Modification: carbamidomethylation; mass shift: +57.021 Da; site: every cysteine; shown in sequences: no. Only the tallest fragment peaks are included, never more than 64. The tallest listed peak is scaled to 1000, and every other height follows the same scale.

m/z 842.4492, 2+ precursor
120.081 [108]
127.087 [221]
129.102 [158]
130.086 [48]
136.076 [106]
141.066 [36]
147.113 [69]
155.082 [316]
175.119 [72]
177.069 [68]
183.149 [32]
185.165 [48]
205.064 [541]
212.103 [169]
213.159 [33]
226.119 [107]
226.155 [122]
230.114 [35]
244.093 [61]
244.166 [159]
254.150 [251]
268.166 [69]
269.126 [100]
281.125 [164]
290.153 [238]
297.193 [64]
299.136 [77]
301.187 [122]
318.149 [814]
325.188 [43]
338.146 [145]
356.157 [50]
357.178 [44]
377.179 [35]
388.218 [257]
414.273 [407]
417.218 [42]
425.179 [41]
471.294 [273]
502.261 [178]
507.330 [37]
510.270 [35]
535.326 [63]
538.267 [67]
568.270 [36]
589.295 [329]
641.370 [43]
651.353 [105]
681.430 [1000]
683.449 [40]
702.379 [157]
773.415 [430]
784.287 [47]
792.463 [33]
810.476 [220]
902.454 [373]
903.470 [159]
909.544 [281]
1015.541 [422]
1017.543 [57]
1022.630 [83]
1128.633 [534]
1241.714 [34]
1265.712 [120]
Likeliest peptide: GPGGSSLLIEALSNSGPK (confidence 99%)
Modified residues: none
Molecular formula: C72H122N20O26
Calculated mass: 1682.8839 Da
Bonds covered: 16 of 17
From protein: Translational activator of cytochrome c oxidase 1 (Taco1, Q8K0Z7)
Protein positions: 139-156
Taxon: Mus musculus
Precursor neutral mass: 1682.884 Da
Residues whose order the peaks leave open: G1-P2
Identified fragments: y11 1128.633 | y8 773.415 | y10 1015.541 | y9 902.454 | y6 589.295 | b2 155.082 | y4 388.218 | a2 127.087 | y5 502.261 | b3 212.103 | y2 244.166 | y1-18 129.102 | y7 702.379 | b5-18 338.146 | y2-18 226.155 | y3 301.187 | b8-18 651.353 | b4 269.126 | int PGGS 299.136 | y1 147.113 | b7-18 538.267 | b5 356.157 | y1-17 130.086 | b6-18 425.179 | y12 1241.714

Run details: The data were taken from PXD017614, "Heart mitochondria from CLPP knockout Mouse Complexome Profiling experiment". Sample from Mus musculus. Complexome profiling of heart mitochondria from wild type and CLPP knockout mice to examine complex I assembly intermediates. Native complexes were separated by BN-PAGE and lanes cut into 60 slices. The sample: material: heart mitochondria; extract: digitonin, BN-PAGE gel slices. For digestion, trypsin was used. Measurements were performed with Q Exactive as the instrument. Note that fragments of known charge are reported as if singly charged.